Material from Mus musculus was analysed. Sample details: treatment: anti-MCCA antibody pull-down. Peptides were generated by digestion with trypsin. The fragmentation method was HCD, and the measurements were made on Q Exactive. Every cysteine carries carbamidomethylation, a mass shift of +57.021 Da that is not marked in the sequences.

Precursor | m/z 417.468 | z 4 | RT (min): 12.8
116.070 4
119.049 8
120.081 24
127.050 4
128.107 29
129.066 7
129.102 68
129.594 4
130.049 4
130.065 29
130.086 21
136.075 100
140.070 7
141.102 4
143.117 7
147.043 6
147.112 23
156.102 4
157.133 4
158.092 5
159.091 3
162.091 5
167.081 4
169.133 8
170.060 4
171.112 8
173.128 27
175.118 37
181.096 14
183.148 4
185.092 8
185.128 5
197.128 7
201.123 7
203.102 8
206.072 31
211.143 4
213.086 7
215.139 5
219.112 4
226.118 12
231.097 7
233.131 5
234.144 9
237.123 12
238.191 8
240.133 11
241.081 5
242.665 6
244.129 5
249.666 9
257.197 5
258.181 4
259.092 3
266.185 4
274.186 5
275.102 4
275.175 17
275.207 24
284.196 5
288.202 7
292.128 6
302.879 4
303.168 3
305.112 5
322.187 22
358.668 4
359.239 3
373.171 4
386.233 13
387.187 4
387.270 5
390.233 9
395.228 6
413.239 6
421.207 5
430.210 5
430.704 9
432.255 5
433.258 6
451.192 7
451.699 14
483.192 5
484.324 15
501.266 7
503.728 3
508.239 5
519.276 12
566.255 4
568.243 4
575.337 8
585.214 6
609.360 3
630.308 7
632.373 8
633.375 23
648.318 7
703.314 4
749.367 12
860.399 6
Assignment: [Acetyl]-IKELTYQTEEDKK
Match confidence: probable, 85%
Other contenders: none in contention
Modified residues: acetylation on the N-terminus
Elemental formula: C73H119N17O27
Theoretical neutral mass: 1665.8461 Da
Share of listed intensity explained: 38%
Cleavages seen: 9 of 12
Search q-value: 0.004
Protein match: Myosin-6 (Myh6, Q02566)
Protein positions: 1849-1861
Species: Mus musculus
Order taken from the database: L4-Q7
Assigned peaks: a1 at 128.107, y1-H2O at 129.102, y2-NH3²⁺ at 129.594, y1-NH3 at 130.086, Y immonium at 136.075, y1 at 147.112, b1 at 156.102, y2-H2O at 257.197, y2-NH3 at 258.181, b2-H2O at 266.185, y2 at 275.207, b2 at 284.196, internal-EDK at 373.171, y3 at 390.233, b3-H2O at 395.228, b3 at 413.239, y7-H2O²⁺ at 430.210, y7-NH3²⁺ at 430.704, y4-H2O at 501.266, y4 at 519.276, b5-H2O at 609.360, y5-H2O at 630.308, y5 at 648.318, y6 at 749.367, y7-NH3 at 860.399